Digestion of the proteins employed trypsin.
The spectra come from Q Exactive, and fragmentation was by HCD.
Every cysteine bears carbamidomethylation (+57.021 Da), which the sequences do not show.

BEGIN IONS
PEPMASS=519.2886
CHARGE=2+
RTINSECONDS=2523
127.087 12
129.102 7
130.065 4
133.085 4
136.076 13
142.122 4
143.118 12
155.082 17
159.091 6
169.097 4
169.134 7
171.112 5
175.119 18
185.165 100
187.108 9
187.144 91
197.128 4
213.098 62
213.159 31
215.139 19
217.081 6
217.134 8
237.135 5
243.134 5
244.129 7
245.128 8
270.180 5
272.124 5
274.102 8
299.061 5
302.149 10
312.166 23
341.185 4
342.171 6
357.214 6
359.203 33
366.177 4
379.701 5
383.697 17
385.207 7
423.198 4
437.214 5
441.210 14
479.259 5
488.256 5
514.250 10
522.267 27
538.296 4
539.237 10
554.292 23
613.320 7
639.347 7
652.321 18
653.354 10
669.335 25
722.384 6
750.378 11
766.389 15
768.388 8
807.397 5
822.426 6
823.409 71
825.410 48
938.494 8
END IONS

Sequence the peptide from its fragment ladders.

At charge 2+, a precursor m/z of 519.2886 gives a neutral mass of 1036.563 Da.

y fragments, read from the C-terminus, starting with one water and one proton (19.018):
y2 213.098: +194.080 = a gap consistent with G + H
y3 312.166: +99.068 = V
y4 441.210: +129.044 = E
y5 554.292: +113.082 = L/I
y6 653.354: +99.062 = V
y7 768.388: +115.034 = D
y8 825.410: +57.022 = G
y9 938.494: +113.084 = L/I
Beyond the last y ion, up to the whole peptide (MH+): 99.08 = V

b ladder as read from the N-terminus, with a proton (1.007) as the base:
b2 213.159: +212.152 = a gap consistent with L/I + V
b3 270.180: +57.021 = G
b4 385.207: +115.027 = D

Together the steps give VLGDVLEV[194.080 Da], with each open stretch written as its mass. Read L as L or I.

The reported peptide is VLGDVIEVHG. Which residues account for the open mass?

- HG: calculated 194.080, observed 194.080
Its calculated mass is 1036.555 Da, and the precursor gives 1036.563.

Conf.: very strong, 99%
Peak annotations:
* 185.165 = a2
* 213.098 = y2
* 825.410 = y8
* 213.159 = b2
* 554.292 = y5
* 312.166 = y3
* 441.210 = y4
* 750.378 = y7-H2O
* 653.354 = y6
* 768.388 = y7
* 938.494 = y9
* 385.207 = b4
* 357.214 = a4
* 272.124 = int GDV
* 479.259 = int IEVH
* 807.397 = y8-H2O
* 270.180 = b3
* 423.198 = y4-H2O
* 366.177 = int EVH